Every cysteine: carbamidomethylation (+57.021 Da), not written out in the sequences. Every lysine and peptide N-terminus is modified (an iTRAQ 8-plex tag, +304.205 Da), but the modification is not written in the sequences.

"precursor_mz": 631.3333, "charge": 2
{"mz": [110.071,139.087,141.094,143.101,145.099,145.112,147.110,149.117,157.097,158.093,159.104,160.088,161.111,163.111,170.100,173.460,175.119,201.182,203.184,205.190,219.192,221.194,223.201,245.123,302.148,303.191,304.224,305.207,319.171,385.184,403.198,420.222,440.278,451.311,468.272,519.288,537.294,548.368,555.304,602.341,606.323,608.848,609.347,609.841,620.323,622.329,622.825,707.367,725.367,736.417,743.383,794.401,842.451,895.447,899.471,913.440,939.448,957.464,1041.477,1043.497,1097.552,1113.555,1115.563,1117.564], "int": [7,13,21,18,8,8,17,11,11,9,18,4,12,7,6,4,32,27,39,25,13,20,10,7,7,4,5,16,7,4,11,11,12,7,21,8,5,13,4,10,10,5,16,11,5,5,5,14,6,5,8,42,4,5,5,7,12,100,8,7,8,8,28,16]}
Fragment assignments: 175.12: y1 +R | 319.17: y3 +GS | 420.22: y4 +T | 519.29: y5 +V | 606.32: y6 +S | 707.37: y7 +T | 794.40: y8 +S | 468.27: b1 +Y | 555.30: b2 +S | 743.38: b4 +TS | 842.45: b5 +V | 158.09: y1-NH3 | 245.12: y2-NH3 | 302.15: y3-NH3 | 403.20: y4-NH3 | 537.29: b2-H2O | 725.37: b4-H2O | 440.28: a1 | 622.33: p-H2O++ | 622.83: p-NH3++
Assignment: YSTSVTGSR 0.99
Elemental formula: C46[13C]7H88N15[15N]O19
Calculated mass: 1260.6617 Da
Error: -7.6 ppm
Cleavages seen: 7 of 8
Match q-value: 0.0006
Organism: Sus scrofa
Precursor neutral mass: 1260.652 Da
Cleavage: one end was not made by the enzyme
Order not fixed by the main ion series: G7-S8

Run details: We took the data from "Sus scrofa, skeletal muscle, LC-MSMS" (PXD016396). Taxonomy: Sus scrofa domesticus. Weaned piglets were fed a control diet (1.31% lysine), a lysine-deficient diet (0.83%), or a lysine-deficient diet followed by rescue with the control level, to test whether satellite cells and the mTORC1 pathway mediate lysine-driven muscle growth. Longissimus dorsi muscle from day 28 was analysed by 8-plex iTRAQ proteomics, with the three diet groups multiplexed in each run. Conditions of this sample: run type: fraction series; strain: Duroc x Landrace x Large White crossbred; material: longissimus dorsi skeletal muscle; multiplexed diets: control (1.31% lysine), lysine deficiency (0.83% lysine), lysine rescue, pooled reference; fraction: 14. Protease: trypsin. Acquisition details: instrument Orbitrap Fusion, fragmentation HCD.